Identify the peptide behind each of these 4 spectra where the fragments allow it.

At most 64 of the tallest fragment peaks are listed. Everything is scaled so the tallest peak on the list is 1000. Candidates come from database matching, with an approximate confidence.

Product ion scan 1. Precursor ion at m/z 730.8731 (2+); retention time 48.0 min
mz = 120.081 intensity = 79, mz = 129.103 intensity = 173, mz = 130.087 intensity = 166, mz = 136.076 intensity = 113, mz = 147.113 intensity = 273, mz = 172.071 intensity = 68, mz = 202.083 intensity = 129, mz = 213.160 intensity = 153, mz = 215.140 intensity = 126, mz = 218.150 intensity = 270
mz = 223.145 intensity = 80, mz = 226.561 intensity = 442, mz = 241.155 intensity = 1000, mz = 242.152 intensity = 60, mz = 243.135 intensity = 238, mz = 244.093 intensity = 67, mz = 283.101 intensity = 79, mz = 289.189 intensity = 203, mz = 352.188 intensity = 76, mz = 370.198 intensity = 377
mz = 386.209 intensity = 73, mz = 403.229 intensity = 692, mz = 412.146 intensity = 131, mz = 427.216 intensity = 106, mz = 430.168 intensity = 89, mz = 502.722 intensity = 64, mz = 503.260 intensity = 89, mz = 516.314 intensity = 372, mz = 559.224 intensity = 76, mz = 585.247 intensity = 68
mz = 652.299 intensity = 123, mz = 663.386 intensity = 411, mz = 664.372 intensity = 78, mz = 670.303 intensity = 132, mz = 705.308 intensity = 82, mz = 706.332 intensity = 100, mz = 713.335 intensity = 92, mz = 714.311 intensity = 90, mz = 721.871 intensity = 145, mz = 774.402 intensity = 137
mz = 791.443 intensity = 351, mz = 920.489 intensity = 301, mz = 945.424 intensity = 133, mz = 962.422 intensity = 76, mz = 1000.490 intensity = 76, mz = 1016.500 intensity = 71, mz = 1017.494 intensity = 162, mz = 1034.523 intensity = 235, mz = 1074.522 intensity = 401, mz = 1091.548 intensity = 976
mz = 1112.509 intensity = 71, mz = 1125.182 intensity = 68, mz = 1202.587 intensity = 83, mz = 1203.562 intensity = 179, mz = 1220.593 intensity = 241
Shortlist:
- (+27.99)-VLEGNEQFINAAK (probable)
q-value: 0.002 | Precursor neutral mass: 1459.732 Da | Residues the ladder does not order: V1-L2
Fragment assignments: b2 at 241.155, y10 at 1091.548, y4 at 403.229, y6 at 663.386, y10-NH3 at 1074.522, b3 at 370.198, y5 at 516.314, y7 at 791.443, y8 at 920.489, y1 at 147.113, y2 at 218.150, y11 at 1220.593, int LE at 243.135, y9 at 1034.523, y3 at 289.189, y11-NH3 at 1203.562, y1-H2O at 129.103, y1-NH3 at 130.087, y9-NH3 at 1017.494, a2 at 213.160, precursor-H2O++ at 721.871, y7-NH3 at 774.402, b8 at 945.424, b6 at 670.303, int LE-CO at 215.140, b6-H2O at 652.299, b4 at 427.216, int QFIN at 503.260, y11-H2O at 1202.587, b2-H2O at 223.145, immonium F at 120.081, b3-H2O at 352.188, y4-NH3 at 386.209, y9-H2O at 1016.500, int GN at 172.071, int NE at 244.093

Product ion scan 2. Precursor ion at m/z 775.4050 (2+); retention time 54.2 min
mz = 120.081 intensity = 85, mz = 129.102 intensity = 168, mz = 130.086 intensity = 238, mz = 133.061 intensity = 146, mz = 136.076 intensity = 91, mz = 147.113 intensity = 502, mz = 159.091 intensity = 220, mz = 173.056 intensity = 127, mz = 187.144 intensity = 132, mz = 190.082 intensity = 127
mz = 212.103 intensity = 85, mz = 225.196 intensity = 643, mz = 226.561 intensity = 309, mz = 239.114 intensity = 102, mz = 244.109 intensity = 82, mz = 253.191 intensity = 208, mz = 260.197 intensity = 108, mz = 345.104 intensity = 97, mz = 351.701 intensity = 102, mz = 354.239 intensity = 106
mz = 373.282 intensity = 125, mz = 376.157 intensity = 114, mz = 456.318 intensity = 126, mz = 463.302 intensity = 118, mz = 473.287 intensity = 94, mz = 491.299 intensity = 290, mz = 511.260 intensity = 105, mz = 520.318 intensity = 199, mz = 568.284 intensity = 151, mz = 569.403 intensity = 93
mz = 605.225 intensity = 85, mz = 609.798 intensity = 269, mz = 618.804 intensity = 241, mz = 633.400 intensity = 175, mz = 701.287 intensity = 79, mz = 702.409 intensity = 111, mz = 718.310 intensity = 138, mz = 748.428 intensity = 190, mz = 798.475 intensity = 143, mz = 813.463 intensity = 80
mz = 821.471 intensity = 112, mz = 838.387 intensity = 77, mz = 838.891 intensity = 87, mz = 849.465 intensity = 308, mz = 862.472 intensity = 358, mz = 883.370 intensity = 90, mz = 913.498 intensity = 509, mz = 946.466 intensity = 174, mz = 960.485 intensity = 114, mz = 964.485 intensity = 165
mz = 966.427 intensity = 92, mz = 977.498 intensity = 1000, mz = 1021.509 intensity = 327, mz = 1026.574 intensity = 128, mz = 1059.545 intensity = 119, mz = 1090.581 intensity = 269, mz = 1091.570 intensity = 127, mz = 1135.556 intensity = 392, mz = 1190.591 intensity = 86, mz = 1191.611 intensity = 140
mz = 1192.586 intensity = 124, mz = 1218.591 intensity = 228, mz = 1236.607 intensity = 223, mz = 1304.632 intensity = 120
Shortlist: unidentified
Precursor neutral mass: 1548.795 Da

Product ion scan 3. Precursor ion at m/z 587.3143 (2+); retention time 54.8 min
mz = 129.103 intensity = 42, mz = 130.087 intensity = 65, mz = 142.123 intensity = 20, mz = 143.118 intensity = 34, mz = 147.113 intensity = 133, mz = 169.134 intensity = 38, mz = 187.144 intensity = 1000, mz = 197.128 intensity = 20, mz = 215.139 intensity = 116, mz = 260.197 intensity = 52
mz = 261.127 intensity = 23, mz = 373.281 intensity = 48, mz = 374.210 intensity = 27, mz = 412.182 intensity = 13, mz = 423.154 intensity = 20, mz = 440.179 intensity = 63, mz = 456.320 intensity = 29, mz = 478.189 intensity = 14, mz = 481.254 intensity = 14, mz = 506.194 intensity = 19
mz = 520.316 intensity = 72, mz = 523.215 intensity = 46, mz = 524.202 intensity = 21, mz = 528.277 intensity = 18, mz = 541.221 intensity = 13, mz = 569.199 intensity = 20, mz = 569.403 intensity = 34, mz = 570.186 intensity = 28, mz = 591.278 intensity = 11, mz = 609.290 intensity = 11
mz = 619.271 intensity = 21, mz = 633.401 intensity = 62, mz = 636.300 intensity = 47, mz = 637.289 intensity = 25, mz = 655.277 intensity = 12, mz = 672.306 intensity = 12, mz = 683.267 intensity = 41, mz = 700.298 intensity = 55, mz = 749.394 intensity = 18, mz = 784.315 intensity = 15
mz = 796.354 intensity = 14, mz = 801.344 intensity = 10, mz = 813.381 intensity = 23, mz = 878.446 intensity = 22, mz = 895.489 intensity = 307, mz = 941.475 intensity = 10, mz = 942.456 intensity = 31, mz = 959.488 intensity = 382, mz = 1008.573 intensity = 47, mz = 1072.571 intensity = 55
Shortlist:
- TLNN(-17.03)DIM(+15.99)LIK (outside chance)
- TLN(-17.03)NDIM(+15.99)LIK (outside chance)
Precursor neutral mass: 1172.614 Da
Fragment assignments (first sequence): a2 at 187.144, y8 at 959.488, y8-CH4SO at 895.489, y1 at 147.113, b2 at 215.139, y4 at 520.316, y1-NH3 at 130.087, int LNN(-17.03)D at 440.179, y5 at 633.401, y9 at 1072.571, y2 at 260.197, y3 at 373.281, y9-CH4SO at 1008.573, b6-H2O at 636.300, b5-H2O at 523.215, y1-H2O at 129.103, y5-CH4SO at 569.403, y8-NH3 at 942.456, y4-CH4SO at 456.320, int IM(+15.99)L at 374.210, b6-NH3 at 637.289, int IM(+15.99) at 261.127, b5-NH3 at 524.202, b2-H2O at 197.128, y9-NH3++ at 528.277, b7-NH3 at 784.315, b5 at 541.221, y8-H2O at 941.475, b7 at 801.344

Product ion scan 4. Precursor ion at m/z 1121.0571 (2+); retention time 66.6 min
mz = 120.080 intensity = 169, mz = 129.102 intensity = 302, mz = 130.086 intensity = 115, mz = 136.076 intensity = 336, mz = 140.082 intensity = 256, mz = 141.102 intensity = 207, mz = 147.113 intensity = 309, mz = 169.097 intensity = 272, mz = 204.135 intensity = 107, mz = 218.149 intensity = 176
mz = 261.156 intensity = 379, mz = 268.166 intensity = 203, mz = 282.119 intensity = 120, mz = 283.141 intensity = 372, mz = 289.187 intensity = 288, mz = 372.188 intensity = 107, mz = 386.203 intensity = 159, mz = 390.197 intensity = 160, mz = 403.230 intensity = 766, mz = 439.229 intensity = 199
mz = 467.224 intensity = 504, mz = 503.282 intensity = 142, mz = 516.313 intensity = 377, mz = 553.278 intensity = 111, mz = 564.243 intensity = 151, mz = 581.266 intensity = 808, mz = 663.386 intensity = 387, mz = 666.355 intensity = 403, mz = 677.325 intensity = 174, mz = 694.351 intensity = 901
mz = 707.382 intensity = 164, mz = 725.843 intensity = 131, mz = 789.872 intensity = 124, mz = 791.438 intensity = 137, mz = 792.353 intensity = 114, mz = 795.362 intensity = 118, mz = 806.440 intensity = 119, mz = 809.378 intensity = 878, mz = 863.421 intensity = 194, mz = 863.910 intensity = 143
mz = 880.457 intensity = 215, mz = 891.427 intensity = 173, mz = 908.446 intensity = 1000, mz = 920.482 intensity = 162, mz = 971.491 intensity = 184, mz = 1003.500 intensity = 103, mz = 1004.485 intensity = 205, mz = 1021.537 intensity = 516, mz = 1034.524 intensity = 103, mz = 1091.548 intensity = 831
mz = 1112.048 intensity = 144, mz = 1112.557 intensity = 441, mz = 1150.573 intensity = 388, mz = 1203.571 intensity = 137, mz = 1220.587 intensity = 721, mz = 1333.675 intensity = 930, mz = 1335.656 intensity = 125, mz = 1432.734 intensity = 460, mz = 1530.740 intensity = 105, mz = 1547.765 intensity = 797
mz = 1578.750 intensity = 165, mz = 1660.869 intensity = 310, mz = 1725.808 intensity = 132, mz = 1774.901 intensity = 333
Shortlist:
- LGEH(+15.99)NIEVLEGNEQFINAAK (favoured)
Precursor neutral mass: 2240.100 Da
Fragment assignments: b8 at 908.446, y12 at 1333.675, b7 at 809.378, y10 at 1091.548, y4 at 403.230, y11 at 1220.587, b9 at 1021.537, y13 at 1432.734, b10 at 1150.573, y6 at 663.386, y5 at 516.313, y1 at 147.113, y1-H2O at 129.102, y3 at 289.187, a8 at 880.457, y17++ at 971.491, y2 at 218.149, b8-NH3 at 891.427, immonium F at 120.080, b14 at 1578.750, y8 at 920.482, y4-NH3 at 386.203, precursor-H2O++ at 1112.048, y11-NH3 at 1203.571, y7 at 791.438, b15 at 1725.808, b13++ at 725.843, b14++ at 789.872, y1-NH3 at 130.086, b7-NH3 at 792.353, y9 at 1034.524

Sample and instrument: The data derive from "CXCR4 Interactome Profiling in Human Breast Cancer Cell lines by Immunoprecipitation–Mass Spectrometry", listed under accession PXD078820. The sample originates from Homo sapiens. Digest: trypsin. Instrument and fragmentation method: Q Exactive HF, HCD.